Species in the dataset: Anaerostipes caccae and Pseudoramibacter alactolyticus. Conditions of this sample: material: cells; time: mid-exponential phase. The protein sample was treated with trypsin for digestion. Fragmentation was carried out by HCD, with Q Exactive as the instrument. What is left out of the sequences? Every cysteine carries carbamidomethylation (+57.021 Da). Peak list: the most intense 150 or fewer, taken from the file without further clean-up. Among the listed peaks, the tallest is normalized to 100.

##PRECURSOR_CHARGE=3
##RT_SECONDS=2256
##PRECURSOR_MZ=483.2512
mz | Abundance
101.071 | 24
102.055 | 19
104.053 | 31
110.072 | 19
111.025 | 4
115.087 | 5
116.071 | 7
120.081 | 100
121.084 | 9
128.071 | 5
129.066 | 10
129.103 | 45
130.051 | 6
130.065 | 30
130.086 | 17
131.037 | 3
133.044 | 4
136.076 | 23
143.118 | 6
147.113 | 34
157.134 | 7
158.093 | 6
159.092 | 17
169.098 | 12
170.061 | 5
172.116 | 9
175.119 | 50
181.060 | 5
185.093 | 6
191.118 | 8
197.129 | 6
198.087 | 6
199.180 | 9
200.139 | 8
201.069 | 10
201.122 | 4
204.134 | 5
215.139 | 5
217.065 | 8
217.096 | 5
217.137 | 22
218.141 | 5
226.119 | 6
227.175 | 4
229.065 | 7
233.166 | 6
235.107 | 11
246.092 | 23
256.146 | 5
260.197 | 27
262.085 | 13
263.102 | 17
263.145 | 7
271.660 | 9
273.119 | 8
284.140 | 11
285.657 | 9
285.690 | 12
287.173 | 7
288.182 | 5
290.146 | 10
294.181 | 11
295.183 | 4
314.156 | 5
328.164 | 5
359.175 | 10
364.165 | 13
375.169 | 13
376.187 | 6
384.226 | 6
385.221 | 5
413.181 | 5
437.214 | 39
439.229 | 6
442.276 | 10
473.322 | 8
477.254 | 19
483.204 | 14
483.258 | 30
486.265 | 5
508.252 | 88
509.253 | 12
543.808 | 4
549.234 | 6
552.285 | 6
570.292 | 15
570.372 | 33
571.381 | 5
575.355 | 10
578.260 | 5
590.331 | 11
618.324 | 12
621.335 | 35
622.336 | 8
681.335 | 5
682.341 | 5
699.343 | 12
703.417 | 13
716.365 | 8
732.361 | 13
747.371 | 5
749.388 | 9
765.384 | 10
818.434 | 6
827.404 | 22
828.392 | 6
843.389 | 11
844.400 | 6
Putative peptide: KGTPWEQIAFDR (very high, 99%)
Error: +4.3 ppm; Share of listed intensity explained: 40%; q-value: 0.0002; Protein match: NADPH-dependent 7-cyano-7-deazaguanine reductase (queF, B0MAR7); Location: 140-151; Measured neutral mass: 1446.732 Da
Identified fragments: 175.119 y1 | 290.146 y2 | 437.214 y3 | 508.252 y4 | 621.335 y5 | 749.388 y6 | 287.173 b3 | 384.226 b4 | 570.292 b5 | 285.657 b5++ | 699.343 b6 | 827.404 b7 | 158.093 y1-NH3 | 273.119 y2-NH3 | 732.361 y6-NH3 | 169.098 b2-NH3 | 552.285 b5-H2O | 681.335 b6-H2O | 477.254 precursor-H2O+++ | 413.181 int PWE | 101.071 Q immonium | 102.055 E immonium | 120.081 F immonium | 159.092 W immonium | 121.084 F immonium M+1 | 509.253 y4 M+1 | 622.336 y5 M+1